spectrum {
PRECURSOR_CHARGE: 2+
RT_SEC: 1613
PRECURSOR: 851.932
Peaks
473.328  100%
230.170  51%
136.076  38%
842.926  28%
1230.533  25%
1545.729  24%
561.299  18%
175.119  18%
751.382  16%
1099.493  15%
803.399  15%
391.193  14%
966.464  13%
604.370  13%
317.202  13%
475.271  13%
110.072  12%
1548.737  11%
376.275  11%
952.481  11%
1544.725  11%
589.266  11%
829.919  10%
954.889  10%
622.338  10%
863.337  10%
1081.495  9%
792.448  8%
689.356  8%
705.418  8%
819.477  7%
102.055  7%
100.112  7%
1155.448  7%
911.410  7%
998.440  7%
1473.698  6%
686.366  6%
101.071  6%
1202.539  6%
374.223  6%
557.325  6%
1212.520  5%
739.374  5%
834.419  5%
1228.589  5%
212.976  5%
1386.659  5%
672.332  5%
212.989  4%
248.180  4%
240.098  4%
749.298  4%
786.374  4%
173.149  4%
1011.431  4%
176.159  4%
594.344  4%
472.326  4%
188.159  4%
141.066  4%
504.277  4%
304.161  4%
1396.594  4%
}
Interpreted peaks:
imm. E 102.055
intact tag 230.170
b1 317.202
b2 374.223
y1 376.275
y2 473.328
b3 475.271
a4 594.344
y3 604.370
b4 622.338
y4 705.418
b5 751.382
y5 792.448
precursor-H2O 2+ 842.926
b6 911.410
y6 952.481
b7 998.440
b8 1099.493
a9 1202.539
b9-H2O 1212.520
y8 1228.589
b9 1230.533
y10 1386.659
Top hit: [TMT6plex]-SGTFEC[Carbamidomethyl]STMPK[TMT6plex]
Posterior probability: 0.99
Could also be: none close
Modifications: a TMT 6/10/11-plex tag on the N-terminus, carbamidomethylation on C6 and a TMT 6/10/11-plex tag on K11 | Elemental formula: C67[13C]8H121N15[15N]2O23S2 | Matched intensity: 51% | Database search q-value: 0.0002 | Species: Oceanidesulfovibrio marinus | Precursor neutral mass: 1701.849 Da

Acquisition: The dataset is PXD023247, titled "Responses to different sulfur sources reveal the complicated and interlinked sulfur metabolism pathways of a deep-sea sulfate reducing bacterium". Organism: Oceanidesulfovibrio marinus. The sample: run type: fraction series; strain: CS1; material: cells. Proteins were cut into peptides with trypsin. Instrument: Q Exactive Plus (fragmentation by HCD).